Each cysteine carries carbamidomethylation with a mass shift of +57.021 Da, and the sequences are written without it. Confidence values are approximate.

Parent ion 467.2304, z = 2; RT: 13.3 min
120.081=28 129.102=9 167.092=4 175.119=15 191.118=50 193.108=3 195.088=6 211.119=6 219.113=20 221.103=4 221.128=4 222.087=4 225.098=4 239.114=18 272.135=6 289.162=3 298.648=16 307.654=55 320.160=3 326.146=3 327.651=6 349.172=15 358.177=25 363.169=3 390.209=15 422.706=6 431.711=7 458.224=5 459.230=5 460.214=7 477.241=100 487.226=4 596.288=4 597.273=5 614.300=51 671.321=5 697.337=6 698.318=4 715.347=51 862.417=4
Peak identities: 477.241 = y4; 307.654 = y5²⁺; 614.300 = y5; 715.347 = y6; 191.118 = a2; 120.081 = Imm-F; 358.177 = y6²⁺; 219.113 = b2; 239.114 = internal-TH; 298.648 = y5-H2O²⁺; 175.119 = y1; 390.209 = y3; 349.172 = y6-H2O²⁺; 431.711 = y7²⁺; 460.214 = y4-NH3; 211.119 = internal-TH-CO; 272.135 = y2-NH3; 697.337 = y6-H2O; 422.706 = y7-H2O²⁺; 597.273 = y5-NH3; 459.230 = y4-H2O; 458.224 = precursor-H2O²⁺; 225.098 = internal-HS; 221.103 = internal-TH-H2O; 698.318 = y6-NH3; 596.288 = y5-H2O; 862.417 = y7; 320.160 = b3; 326.146 = internal-THS; 289.162 = y2
Top candidate: AFTHSTNR (99%)
Modified residues: none; Monoisotopic mass: 932.4464 Da; Intensity explained: 92%; Cleavages seen: 7 of 7; Protein match: Carboxypeptidase A1 (CPA1, P15085); Taxon: Homo sapiens; Order not shown by the fragments: none

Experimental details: The sample is from Homo sapiens. Conditions of this sample: clinical group: histologically normal; time: fetal; material: gut; extract: basic reversed-phase peptide fractionation; method: basic reversed-phase fractionation, LTQ Orbitrap Elite; fraction: 19. The fragmentation method was HCD.